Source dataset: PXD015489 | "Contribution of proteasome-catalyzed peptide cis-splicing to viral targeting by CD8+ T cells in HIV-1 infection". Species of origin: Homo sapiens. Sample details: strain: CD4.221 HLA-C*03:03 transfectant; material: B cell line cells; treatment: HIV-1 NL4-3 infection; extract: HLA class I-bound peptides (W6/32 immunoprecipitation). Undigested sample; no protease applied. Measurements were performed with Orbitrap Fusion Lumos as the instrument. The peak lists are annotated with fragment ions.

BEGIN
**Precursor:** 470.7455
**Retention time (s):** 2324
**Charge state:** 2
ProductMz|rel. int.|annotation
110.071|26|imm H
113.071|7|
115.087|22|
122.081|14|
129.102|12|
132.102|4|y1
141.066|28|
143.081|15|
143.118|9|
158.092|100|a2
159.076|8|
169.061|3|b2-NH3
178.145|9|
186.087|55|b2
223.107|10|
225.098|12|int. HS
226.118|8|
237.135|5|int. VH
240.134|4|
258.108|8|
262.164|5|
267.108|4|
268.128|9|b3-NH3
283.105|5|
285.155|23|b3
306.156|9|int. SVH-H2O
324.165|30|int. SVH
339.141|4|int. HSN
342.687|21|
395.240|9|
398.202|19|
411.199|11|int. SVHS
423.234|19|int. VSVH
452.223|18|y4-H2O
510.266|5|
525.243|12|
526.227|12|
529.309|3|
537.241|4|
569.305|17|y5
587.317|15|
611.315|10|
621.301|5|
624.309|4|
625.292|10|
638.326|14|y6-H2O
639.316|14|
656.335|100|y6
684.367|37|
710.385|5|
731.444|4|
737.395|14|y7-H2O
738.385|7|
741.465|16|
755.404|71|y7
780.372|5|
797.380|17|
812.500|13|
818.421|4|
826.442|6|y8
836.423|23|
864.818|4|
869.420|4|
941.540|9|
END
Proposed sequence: NAVSVHSNL (confidence 0.99)
Elemental formula: C39H65N13O14
Explained intensity: 55%
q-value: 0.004
Order not shown by the fragments: V5-N8